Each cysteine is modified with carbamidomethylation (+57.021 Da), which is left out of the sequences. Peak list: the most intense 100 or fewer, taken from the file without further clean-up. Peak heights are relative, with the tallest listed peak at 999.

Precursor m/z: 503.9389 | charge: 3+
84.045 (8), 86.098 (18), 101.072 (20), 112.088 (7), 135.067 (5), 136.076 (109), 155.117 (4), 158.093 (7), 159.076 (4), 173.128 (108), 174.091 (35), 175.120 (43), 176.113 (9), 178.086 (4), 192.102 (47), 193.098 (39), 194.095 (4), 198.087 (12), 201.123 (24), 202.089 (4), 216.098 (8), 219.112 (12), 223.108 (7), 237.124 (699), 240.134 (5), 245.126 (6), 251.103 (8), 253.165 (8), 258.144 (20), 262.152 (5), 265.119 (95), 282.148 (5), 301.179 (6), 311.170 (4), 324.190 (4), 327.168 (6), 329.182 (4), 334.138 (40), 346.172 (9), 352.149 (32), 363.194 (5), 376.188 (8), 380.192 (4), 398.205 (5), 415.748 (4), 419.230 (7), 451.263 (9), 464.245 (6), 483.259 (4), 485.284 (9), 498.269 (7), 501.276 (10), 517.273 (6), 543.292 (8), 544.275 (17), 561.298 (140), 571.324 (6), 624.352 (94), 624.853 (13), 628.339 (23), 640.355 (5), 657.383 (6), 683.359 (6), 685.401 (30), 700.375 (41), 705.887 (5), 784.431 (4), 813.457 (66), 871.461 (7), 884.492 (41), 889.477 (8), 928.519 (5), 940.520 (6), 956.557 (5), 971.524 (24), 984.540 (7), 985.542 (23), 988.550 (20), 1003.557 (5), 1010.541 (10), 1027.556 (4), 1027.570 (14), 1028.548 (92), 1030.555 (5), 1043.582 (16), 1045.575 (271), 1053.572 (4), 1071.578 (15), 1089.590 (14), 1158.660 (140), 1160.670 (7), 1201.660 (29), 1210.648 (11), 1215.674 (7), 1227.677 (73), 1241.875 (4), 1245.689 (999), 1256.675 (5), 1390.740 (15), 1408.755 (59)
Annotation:
  175.120 y1 +R
  262.152 y2 +S
  363.194 y3 +T
  464.245 y4 +T
  561.298 y5 +P
  415.748 y7^2 +LR
  451.263 y8^2 +A
  988.550 y9 +S
  1045.575 y10 +G
  1158.660 y11 +L
  1245.689 y12 +S
  1408.755 y13 +Y
  265.119 b2 +TY
  352.149 b3 +S
  158.093 y1-NH3
  245.126 y2-NH3
  346.172 y3-NH3
  543.292 y5-H2O
  544.275 y5-NH3
  700.375 y6-NH3
  813.457 y7-NH3
  884.492 y8-NH3
  971.524 y9-NH3
  1027.570 y10-H2O
  571.324 y11-NH3^2
  1227.677 y12-H2O
  1390.740 y13-H2O
  334.138 b3-H2O
  1028.548 b10-H2O
  237.124 a2
  498.269 prec-NH3^3
  159.076 internal-SA
  173.128 internal-SL-CO
  198.087 internal-GSA-H2O
  201.123 internal-SL
  216.098 internal-GSA
  223.108 internal-YS-CO
  240.134 internal-SLG-H2O
  251.103 internal-YS
  258.144 internal-SLG
  329.182 internal-LGSA
  86.098 imm. L/I
  112.088 imm. R-NH3
  136.076 imm. Y
Top candidate: TYSLGSALRPTTSR
Est. probability: 0.99
PTMs: none; Precursor error: +0.1 ppm; Matched intensity: 83%; Cleavages seen: 12 of 13; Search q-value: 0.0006; Source protein: Vimentin (VIM, P48616); Position in protein: 37-50; Organism: Bos taurus; Order not shown by the fragments: L8-R9

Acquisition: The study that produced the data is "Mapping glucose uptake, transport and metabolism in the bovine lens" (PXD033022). The sample was sourced from Bos taurus. Enzymatic digestion was performed using trypsin. Acquired on TripleTOF 5600.